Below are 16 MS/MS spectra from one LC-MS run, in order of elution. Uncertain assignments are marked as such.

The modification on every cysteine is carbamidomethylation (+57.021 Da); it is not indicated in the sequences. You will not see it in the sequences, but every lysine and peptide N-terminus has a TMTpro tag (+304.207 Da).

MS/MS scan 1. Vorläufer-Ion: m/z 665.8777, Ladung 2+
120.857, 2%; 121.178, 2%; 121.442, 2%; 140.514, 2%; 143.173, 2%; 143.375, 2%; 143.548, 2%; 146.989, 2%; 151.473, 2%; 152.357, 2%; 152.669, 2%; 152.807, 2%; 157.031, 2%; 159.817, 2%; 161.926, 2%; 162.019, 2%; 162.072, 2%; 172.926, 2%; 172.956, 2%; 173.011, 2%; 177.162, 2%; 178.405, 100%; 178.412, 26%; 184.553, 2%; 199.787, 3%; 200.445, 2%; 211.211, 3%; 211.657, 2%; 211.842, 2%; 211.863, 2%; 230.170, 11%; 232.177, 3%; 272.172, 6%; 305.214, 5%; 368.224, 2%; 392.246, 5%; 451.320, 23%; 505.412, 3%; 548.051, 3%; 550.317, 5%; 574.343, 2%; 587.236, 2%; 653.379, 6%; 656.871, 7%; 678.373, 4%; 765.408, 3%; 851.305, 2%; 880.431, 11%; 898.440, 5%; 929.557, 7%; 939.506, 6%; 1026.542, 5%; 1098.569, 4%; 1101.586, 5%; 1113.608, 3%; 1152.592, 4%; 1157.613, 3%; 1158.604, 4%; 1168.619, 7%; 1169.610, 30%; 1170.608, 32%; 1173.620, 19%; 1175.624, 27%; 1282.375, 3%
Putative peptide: SGTQSDK, low, 40%
Labelled peaks: tag ion = 305.214, b1 = 392.246, y1 = 451.320, b3 = 550.317, y3 = 653.379, precursor-H2O 2+ = 656.871, b4 = 678.373, b5 = 765.408, b6 = 880.431, y6 = 939.506

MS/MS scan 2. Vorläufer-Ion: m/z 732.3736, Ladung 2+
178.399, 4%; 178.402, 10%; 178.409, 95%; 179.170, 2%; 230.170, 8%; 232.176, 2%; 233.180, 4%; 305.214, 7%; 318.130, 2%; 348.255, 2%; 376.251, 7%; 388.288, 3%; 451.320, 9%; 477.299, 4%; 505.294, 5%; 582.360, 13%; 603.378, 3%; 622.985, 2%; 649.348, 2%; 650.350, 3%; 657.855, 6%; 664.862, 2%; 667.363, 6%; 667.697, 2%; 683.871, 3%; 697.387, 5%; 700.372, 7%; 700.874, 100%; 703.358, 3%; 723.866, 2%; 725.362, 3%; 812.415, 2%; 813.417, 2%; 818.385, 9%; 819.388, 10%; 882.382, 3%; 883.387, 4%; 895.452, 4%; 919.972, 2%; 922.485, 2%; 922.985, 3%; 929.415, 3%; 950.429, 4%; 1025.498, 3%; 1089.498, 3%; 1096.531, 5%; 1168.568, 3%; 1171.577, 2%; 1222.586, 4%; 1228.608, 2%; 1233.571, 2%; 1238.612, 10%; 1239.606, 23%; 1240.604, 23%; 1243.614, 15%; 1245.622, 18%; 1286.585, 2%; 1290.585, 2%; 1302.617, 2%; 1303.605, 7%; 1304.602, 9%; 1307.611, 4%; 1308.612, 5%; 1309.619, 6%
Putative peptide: AEM(ox)DDMK, fairly high, 90%
PTMs: oxidation on M3 | Formula: C48[13C]14H104N10[15N]4O21S2 | Monoisotopic mass: 1462.7293 Da | Organism: Homo sapiens
Labelled peaks: tag ion = 305.214, a1 = 348.255, b1 = 376.251, y1 = 451.320, a2 = 477.299, b2 = 505.294, y2 = 582.360, y3 = 697.387, precursor-CH4SO 2+ = 700.372, b4-CH4SO = 703.358, precursor-NH3 2+ = 723.866, y4 = 812.415, b5-CH4SO = 818.385, b5 = 882.382, y5-CH4SO = 895.452

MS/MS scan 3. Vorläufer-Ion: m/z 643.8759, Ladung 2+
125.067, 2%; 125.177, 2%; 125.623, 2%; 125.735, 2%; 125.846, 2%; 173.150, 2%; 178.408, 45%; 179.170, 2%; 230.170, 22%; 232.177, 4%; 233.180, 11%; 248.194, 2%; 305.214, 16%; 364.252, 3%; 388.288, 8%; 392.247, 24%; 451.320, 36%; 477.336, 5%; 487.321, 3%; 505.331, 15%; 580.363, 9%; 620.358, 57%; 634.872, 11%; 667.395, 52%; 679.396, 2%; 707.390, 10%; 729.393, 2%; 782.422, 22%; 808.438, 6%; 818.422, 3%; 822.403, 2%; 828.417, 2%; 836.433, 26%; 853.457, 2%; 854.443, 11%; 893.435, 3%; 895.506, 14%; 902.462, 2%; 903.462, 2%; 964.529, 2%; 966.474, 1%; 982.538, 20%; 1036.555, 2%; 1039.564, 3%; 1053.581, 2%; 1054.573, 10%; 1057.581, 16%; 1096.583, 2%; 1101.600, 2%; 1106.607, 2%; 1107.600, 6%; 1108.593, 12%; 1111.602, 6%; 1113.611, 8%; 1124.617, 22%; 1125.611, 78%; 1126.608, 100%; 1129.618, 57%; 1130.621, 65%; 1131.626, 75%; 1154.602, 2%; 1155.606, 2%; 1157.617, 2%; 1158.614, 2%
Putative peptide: unknown

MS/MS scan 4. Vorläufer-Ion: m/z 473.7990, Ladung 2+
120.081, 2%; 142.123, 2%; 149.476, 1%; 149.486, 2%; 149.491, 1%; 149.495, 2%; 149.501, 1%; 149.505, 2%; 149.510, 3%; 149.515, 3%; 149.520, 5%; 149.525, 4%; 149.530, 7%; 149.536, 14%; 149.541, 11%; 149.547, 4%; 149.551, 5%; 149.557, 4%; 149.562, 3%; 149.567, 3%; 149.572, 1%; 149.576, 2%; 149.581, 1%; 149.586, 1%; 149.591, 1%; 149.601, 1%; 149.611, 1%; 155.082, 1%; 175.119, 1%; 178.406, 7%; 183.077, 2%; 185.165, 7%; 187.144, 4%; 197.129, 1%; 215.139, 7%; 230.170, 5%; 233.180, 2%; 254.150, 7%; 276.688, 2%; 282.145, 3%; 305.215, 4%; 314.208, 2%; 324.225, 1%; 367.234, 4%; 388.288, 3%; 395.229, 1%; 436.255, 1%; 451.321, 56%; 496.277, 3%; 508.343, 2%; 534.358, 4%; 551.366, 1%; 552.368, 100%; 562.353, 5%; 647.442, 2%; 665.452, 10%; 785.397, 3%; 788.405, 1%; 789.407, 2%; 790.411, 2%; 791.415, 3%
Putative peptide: unknown

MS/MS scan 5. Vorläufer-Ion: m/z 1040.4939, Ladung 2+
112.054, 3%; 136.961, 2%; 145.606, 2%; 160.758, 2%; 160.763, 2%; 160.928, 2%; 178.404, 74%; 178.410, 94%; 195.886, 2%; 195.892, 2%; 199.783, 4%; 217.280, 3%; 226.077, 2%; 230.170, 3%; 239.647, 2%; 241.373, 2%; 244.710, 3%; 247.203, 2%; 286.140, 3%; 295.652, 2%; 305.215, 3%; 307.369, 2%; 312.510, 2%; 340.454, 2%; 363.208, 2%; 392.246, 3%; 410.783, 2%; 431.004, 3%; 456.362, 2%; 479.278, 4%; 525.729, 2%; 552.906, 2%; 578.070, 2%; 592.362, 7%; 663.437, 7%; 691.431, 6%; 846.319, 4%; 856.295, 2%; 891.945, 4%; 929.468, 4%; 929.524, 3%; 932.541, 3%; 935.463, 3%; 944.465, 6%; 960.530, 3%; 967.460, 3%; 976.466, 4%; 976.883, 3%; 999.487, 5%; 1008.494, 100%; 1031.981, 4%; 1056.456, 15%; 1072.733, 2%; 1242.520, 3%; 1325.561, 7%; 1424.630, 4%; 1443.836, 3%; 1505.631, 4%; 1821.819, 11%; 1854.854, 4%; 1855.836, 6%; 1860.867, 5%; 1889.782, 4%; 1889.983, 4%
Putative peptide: none found

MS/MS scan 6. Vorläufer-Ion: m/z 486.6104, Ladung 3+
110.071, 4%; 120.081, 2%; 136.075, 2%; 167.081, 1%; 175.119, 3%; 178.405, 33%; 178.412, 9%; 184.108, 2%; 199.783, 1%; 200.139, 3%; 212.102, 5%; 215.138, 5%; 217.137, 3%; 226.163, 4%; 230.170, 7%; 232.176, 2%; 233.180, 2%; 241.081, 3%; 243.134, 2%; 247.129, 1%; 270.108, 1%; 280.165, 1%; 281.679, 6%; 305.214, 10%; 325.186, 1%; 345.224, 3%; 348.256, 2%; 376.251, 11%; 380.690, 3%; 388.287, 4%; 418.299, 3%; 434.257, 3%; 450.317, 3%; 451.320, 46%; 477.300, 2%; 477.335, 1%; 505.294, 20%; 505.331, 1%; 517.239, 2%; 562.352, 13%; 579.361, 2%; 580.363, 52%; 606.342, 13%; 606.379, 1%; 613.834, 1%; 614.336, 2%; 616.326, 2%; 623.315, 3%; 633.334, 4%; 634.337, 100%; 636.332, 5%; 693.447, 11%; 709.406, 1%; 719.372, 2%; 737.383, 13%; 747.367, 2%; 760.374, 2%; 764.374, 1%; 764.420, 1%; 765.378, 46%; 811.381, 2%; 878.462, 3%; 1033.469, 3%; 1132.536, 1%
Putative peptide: AEEMLEK, fairly high, 90%
PTMs: only the fixed ones | Formula: C51[13C]14H110N10[15N]4O20S | Monoisotopic mass: 1456.8093 Da | Organism: Homo sapiens
Labelled peaks: internal LE-CO = 215.138, y1 2+ = 226.163, internal LE = 243.134, y2-H2O 2+ = 281.679, tag ion = 305.214, a1 = 348.256, b1 = 376.251, y1 = 451.320, a2 = 477.300, b2 = 505.294, y2-H2O = 562.352, y2 = 580.363, a3 = 606.342, b3-H2O = 616.326, b3 = 634.337, y3 = 693.447, a4 = 737.383, b4-H2O = 747.367, b4 = 765.378, b5 = 878.462

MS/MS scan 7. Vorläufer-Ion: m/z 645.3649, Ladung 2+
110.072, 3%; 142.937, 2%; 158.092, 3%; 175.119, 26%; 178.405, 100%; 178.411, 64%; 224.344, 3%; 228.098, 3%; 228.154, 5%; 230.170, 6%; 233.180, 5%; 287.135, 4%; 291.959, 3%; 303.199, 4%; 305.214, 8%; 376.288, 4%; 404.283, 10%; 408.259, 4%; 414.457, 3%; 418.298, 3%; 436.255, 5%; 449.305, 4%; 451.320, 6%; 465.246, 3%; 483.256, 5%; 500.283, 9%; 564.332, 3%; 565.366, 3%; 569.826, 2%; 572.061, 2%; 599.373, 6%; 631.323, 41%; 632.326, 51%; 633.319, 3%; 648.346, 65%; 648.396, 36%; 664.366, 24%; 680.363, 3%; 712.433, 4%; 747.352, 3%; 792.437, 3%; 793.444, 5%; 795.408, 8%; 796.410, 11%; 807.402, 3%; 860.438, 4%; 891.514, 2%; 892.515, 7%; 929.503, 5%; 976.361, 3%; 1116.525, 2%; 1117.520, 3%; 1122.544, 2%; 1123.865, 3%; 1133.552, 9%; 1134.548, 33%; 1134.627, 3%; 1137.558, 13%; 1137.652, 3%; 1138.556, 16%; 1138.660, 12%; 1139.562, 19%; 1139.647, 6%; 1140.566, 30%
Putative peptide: no reliable match

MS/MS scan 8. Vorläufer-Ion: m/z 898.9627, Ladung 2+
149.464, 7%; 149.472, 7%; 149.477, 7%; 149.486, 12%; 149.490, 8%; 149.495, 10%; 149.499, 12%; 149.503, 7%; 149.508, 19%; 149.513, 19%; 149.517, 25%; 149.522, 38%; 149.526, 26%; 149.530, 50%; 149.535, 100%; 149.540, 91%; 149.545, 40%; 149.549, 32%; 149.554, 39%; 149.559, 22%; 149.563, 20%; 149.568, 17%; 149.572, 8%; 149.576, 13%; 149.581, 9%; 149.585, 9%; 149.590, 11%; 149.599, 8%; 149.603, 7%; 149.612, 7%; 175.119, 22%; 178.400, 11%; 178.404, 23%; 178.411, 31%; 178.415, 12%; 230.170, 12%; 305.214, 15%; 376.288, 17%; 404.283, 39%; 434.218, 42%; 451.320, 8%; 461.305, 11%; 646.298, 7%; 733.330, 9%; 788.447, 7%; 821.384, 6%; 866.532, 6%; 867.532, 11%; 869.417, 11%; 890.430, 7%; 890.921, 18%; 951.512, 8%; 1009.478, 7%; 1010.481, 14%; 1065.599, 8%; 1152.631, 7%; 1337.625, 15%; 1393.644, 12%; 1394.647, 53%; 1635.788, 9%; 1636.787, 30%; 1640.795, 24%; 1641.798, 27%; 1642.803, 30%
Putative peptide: VGPTEYLSPDMQR, fairly high, 90%
PTMs: only the fixed ones | Formula: C72[13C]7H126N18[15N]2O25S | Monoisotopic mass: 1795.9099 Da | Organism: Homo sapiens
Labelled peaks: y1 = 175.119, tag ion = 305.214, a1 = 376.288, b1 = 404.283, y3 = 434.218, b2 = 461.305, y5 = 646.298, y6 = 733.330, b5 = 788.447, b6 = 951.512, y8 = 1009.478, y12 = 1393.644

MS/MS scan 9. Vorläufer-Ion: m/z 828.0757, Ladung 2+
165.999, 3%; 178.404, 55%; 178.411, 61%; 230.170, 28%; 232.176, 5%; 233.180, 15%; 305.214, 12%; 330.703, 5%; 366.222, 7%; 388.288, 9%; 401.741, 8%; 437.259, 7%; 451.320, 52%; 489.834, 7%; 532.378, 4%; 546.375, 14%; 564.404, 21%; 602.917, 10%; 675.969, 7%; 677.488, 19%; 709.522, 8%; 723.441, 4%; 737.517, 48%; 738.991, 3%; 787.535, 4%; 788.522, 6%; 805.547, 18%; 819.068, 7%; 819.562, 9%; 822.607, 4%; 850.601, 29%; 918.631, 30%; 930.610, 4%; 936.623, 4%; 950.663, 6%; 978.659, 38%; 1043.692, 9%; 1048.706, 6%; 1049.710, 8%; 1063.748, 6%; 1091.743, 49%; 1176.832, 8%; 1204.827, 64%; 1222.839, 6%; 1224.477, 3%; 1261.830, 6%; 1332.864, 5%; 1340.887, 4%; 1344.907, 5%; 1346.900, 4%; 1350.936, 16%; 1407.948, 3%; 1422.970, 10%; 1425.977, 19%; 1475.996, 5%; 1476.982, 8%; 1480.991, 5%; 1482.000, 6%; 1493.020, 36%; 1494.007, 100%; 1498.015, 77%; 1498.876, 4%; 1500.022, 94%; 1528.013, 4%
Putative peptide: KLAVAIK, very low, 25%
Labelled peaks: tag ion = 305.214, y1 = 451.320, b5 2+ = 546.375, y2 = 564.404, b6 2+ = 602.917, a1 = 709.522, b1 = 737.517, y5-NH3 = 788.522, y5 = 805.547, precursor-H2O 2+ = 819.068, precursor-NH3 2+ = 819.562, a2 = 822.607, b2 = 850.601, y6 = 918.631, a5 = 1063.748, b5 = 1091.743, a6 = 1176.832, b6 = 1204.827

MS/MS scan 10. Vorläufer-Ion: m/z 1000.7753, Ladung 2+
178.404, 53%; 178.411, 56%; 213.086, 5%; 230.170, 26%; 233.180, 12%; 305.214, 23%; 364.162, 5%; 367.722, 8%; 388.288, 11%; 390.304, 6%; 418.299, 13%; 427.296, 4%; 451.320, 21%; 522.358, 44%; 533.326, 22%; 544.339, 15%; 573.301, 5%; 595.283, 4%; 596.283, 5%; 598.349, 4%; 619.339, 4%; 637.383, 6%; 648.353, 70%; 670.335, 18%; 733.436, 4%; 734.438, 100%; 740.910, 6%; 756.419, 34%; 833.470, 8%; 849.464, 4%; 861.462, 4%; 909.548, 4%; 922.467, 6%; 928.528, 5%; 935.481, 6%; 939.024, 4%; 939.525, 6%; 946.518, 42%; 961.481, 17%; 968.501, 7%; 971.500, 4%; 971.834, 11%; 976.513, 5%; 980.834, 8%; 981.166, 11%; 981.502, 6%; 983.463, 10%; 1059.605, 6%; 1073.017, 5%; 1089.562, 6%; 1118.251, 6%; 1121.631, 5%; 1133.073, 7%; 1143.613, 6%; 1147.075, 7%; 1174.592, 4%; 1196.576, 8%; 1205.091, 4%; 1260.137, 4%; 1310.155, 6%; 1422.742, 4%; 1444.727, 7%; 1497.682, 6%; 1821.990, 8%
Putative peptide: not identified

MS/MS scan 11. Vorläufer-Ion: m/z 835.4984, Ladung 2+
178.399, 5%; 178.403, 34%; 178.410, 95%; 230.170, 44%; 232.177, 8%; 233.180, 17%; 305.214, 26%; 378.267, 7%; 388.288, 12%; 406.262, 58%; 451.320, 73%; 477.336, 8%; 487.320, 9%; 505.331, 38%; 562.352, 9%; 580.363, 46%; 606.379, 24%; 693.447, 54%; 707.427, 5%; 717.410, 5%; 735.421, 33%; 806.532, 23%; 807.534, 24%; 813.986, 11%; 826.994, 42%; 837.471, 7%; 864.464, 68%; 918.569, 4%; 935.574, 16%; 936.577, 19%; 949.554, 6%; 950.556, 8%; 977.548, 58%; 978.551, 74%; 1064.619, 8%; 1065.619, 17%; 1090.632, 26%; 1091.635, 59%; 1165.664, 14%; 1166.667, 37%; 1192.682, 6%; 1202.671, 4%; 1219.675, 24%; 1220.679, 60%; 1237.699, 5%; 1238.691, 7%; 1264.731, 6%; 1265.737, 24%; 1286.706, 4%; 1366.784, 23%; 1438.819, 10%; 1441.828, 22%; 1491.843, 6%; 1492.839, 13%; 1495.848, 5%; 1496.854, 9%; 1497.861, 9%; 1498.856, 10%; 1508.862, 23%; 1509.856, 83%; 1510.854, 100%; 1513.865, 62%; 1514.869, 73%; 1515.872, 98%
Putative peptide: no reliable match

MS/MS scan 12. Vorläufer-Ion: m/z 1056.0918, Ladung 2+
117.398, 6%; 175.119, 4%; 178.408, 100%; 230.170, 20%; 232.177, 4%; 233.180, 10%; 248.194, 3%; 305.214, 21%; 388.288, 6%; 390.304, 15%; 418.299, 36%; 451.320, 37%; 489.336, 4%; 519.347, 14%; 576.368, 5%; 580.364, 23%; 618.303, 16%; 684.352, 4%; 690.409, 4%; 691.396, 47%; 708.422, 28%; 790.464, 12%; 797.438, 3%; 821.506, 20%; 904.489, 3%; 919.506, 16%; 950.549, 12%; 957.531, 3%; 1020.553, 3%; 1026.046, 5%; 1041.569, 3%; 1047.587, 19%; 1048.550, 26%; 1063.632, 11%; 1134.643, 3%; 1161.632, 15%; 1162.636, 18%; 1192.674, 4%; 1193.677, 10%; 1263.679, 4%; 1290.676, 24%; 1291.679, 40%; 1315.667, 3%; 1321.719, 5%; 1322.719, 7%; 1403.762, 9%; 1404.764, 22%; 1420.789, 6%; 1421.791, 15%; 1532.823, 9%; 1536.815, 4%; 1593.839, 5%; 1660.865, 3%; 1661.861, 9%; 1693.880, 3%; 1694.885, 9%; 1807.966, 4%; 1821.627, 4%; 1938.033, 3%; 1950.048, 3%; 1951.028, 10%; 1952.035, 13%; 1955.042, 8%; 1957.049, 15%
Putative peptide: unassigned

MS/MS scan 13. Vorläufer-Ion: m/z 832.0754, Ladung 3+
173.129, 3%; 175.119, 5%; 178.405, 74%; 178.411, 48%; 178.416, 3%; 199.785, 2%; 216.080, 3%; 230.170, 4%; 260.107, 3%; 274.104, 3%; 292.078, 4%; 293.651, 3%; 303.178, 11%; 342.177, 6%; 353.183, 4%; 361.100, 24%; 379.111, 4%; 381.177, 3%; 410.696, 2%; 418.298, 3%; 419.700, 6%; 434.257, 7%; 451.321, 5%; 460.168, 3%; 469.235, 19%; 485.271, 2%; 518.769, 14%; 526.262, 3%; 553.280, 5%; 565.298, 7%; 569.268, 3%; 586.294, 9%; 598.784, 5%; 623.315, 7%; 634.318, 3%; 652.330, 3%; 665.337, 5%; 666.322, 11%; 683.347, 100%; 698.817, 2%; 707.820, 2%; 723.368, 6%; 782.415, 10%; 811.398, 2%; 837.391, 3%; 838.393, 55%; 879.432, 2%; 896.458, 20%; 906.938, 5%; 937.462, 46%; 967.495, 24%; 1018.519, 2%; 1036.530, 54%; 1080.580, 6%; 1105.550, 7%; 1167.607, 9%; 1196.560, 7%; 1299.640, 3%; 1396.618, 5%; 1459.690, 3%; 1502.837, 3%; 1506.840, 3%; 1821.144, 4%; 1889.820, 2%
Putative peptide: EMSADVVCMSLANVPPGEQR, high, 99%
PTMs: only the fixed ones | Formula: C97[13C]7H173N27[15N]2O35S3 | Monoisotopic mass: 2493.1987 Da | Organism: Homo sapiens
Labelled peaks: y1 = 175.119, internal VC = 260.107, internal SAD = 274.104, internal CM = 292.078, y5 2+ = 293.651, y2 = 303.178, y6 2+ = 342.177, internal CMS-H2O = 361.100, internal CMS = 379.111, internal PPGE = 381.177, b1 = 434.257, b2 = 565.298, y5-NH3 = 569.268, y5 = 586.294, b3-H2O = 634.318, b3 = 652.330, y6-H2O = 665.337, y6-NH3 = 666.322, y6 = 683.347, b4 = 723.368, y7 = 782.415, b5 = 838.393, y8-NH3 = 879.432, y8 = 896.458, b6 = 937.462, y9 = 967.495, b7-H2O = 1018.519, b7 = 1036.530, y10 = 1080.580, y11 = 1167.607, b8 = 1196.560, b10-H2O = 1396.618

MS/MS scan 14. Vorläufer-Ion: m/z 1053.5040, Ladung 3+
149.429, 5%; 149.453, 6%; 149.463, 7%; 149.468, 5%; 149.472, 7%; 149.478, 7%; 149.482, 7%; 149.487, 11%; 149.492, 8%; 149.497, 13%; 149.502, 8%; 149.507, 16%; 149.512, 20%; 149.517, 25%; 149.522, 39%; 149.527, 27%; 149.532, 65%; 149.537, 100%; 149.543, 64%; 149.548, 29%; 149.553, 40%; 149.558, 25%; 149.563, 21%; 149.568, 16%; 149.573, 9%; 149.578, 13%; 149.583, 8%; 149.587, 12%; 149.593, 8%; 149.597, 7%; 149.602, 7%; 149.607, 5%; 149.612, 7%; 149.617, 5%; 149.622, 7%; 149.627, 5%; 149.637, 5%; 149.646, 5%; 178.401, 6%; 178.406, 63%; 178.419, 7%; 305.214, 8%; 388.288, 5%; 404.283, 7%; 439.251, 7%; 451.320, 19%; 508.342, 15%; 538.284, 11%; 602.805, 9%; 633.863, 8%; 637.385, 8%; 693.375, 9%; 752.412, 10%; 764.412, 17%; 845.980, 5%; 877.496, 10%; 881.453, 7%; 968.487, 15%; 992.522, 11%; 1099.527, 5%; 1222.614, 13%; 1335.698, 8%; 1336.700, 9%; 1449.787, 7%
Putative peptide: VSSDALDTELLTM(ox)TDM(ox)MSEDEGK, fairly high, 90%
PTMs: oxidation on M13 and oxidation on M16 | Formula: C117[13C]14H218N26[15N]4O52S3 | Monoisotopic mass: 3157.4850 Da | Organism: Homo sapiens
Labelled peaks: tag ion = 305.214, b1 = 404.283, y1 = 451.320, y2 = 508.342, y3 = 637.385, b4 = 693.375, y4 = 752.412, b5 = 764.412, b6 = 877.496, y5 = 881.453, y6 = 968.487, b7 = 992.522, y7 = 1099.527, b9 = 1222.614, b10 = 1335.698, b10 13C = 1336.700

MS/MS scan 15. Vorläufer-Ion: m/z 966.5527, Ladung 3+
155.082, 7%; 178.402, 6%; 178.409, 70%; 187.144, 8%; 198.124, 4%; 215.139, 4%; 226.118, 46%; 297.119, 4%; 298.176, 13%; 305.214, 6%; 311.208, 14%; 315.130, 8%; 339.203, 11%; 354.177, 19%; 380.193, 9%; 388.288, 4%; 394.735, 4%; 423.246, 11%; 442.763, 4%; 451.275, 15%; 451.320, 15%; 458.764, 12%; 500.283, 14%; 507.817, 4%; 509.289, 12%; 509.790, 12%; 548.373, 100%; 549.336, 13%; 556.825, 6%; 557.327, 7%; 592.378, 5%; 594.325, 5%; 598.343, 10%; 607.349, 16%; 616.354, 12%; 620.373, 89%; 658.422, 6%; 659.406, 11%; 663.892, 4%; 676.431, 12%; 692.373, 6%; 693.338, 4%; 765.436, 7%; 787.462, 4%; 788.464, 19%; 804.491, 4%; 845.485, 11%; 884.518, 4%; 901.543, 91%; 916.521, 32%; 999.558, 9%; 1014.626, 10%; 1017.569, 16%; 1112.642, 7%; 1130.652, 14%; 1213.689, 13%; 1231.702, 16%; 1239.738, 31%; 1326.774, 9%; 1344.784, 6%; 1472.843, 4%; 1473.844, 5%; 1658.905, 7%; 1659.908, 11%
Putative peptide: unassigned

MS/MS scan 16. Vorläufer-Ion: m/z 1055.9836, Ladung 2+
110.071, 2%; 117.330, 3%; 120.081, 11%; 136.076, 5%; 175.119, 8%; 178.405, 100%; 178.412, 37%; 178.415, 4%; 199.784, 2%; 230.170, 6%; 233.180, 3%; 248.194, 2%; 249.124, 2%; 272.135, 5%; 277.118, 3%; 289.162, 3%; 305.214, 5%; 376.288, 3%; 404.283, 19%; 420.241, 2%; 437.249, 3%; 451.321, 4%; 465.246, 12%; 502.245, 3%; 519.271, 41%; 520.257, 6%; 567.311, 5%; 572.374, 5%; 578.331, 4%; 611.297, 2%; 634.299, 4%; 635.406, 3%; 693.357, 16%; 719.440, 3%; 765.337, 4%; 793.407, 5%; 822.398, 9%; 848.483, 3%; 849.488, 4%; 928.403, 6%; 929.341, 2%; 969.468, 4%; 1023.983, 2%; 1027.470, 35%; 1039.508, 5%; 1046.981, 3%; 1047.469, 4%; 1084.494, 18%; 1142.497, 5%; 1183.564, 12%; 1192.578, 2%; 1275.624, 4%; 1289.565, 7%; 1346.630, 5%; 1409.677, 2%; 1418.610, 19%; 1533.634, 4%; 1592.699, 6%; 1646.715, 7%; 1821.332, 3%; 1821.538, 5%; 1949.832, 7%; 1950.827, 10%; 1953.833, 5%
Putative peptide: CLDEFDVYMDMVNR, high, 99%
PTMs: only the fixed ones | Formula: C84[13C]7H140N20[15N]2O29S3 | Monoisotopic mass: 2109.9494 Da | Organism: Homo sapiens
Labelled peaks: immonium F = 120.081, immonium Y = 136.076, y1 = 175.119, internal EF-CO = 249.124, y2-NH3 = 272.135, internal EF = 277.118, y2 = 289.162, tag ion = 305.214, a1 = 437.249, b1 = 465.246, y4-NH3 = 502.245, y4 = 519.271, b2 = 578.331, y5 = 634.299, b3 = 693.357, y6 = 765.337, b4 = 822.398, y7 = 928.403, b5 = 969.468, y8 = 1027.470, precursor-H2O 2+ = 1046.981, precursor-NH3 2+ = 1047.469, b6 = 1084.494, y9 = 1142.497, b7 = 1183.564, y10 = 1289.565, b8 = 1346.630, y11 = 1418.610, y12 = 1533.634, b10 = 1592.699, y13 = 1646.715

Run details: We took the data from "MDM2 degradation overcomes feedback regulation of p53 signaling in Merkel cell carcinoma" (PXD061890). The material is from Homo sapiens. Proteins were subjected to digestion with trypsin. Fragment spectra were generated by HCD and measured on Orbitrap Fusion Lumos.